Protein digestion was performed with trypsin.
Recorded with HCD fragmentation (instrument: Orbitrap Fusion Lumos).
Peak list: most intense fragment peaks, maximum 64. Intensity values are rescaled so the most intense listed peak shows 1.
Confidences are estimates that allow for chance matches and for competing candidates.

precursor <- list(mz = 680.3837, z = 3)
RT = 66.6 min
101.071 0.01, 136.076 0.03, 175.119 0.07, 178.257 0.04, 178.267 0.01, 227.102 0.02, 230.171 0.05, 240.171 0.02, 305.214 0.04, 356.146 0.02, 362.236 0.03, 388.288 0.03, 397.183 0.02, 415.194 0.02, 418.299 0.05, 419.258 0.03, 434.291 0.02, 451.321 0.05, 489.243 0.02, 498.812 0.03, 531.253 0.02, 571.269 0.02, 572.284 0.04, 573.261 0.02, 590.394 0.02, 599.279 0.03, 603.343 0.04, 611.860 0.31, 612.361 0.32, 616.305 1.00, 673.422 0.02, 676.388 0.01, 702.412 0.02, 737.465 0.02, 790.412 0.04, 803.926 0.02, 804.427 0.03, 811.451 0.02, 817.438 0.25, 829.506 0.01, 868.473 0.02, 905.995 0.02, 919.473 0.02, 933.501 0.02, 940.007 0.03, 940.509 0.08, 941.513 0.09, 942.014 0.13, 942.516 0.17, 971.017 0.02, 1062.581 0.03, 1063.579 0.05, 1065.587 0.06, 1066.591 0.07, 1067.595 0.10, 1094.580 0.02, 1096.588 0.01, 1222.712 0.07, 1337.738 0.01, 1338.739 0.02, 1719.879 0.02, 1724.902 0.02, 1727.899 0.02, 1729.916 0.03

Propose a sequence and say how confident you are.
1) (tmtpro)-GGPSVDPEELFRK(tmtpro) (near certain, 99%)

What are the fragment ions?
| m/z | ion |
|---|---|
| 305.214 | whole tag |
| 356.146 | internal PEE |
| 362.236 | b1 |
| 419.258 | b2 |
| 434.291 | y4 2+ |
| 451.321 | y1 |
| 498.812 | y5 2+ |
| 590.394 | y2-NH3 |
| 603.343 | b4 |
| 611.860 | y7 2+ |
| 612.361 | y7 2+ iso1 |
| 702.412 | b5 |
| 737.465 | y3-NH3 |
| 817.438 | b6 |
| 1222.712 | y7 |
| 1337.738 | y8 |
| 1338.739 | y8 iso1 |

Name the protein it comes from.
DnaJ homolog subfamily A member 3, mitochondrial (Dnaja3, Q99M87), residues 176 to 188.

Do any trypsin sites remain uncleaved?
The number of missed sites is 1: after R12.

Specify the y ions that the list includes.
y1, y4, y5, y7 and y8.